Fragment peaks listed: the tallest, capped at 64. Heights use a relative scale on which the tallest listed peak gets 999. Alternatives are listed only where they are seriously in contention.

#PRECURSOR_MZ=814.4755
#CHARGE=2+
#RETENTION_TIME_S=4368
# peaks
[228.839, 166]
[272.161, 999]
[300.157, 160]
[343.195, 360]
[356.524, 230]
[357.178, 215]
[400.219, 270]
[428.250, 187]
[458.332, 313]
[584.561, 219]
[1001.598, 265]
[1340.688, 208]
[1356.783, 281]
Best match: AK(+72.02)AGVQSGTNALLVVK
Match confidence: 40%
Close rivals: anything else, 60%
Neutral mass: 1626.936 Da
Interpreted peaks:
ion	m/z
b(2)	272.161
b(3)	343.195
b(4)	400.219
K(+72.02)AGV internal	428.250
y(4)	458.332
y(10)	1001.598
y(14)	1356.783

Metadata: The sample analysed here came from Homo sapiens. Experimental condition: strain: HepG2; material: cells; health: hepatoblastoma; genotype: SIRT1 knockout; extract: lysine lactylation peptide enrichment (pan anti-Kla). The digest was prepared with trypsin. Instrument = Q Exactive HF; fragmentation = HCD.